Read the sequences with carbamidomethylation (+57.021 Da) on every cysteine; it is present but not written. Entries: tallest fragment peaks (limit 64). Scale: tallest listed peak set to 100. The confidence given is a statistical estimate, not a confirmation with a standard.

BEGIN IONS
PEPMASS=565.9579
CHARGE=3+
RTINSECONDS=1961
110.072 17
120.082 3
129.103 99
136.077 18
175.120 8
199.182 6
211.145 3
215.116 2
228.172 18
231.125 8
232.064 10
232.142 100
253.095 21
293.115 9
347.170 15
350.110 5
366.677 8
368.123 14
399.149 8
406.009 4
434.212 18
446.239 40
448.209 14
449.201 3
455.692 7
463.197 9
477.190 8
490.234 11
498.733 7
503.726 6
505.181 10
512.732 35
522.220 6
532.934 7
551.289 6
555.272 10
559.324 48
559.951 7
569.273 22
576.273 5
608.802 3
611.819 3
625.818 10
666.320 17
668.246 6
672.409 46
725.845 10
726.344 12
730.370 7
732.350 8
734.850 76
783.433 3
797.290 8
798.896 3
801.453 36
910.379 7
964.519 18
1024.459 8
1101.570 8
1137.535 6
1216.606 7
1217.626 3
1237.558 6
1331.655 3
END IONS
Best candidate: VKHDDHYELIVDGR
Est. probability: 0.99
Elemental formula: C74H114N22O24
Monoisotopic mass: 1694.8376 Da
Error: +8.4 ppm
Intensity explained: 73%
Source protein: Transcriptional regulator Kaiso (ZBTB33, Q86T24)
Location: 478-491
Species: Homo sapiens
Residues whose order the peaks leave open: none
Peaks accounted for:
110.072	immonium H
136.077	immonium Y
175.120	y1
211.145	b2-NH3
215.116	y2-NH3
228.172	b2
232.142	y2
253.095	internal HD
293.115	internal YE
347.170	y3
366.677	b6(2+)
368.123	internal HDD
446.239	y4
448.209	b7(2+)
490.234	y12(3+)
503.726	b8-H2O(2+)
505.181	internal HDDH
512.732	b8(2+)
532.934	y13(3+)
551.289	y9(2+)
559.324	y5
559.951	prec-H2O(3+)
569.273	b9(2+)
608.802	y10(2+)
625.818	b10(2+)
666.320	y11(2+)
672.409	y6
725.845	y12-H2O(2+)
726.344	y12-NH3(2+)
732.350	b6
734.850	y12(2+)
798.896	y13(2+)
801.453	y7
964.519	y8
1024.459	b8
1101.570	y9
1137.535	b9
1216.606	y10

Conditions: Sample: Homo sapiens. Protease for the digest: trypsin. Ion dissociation was performed by HCD.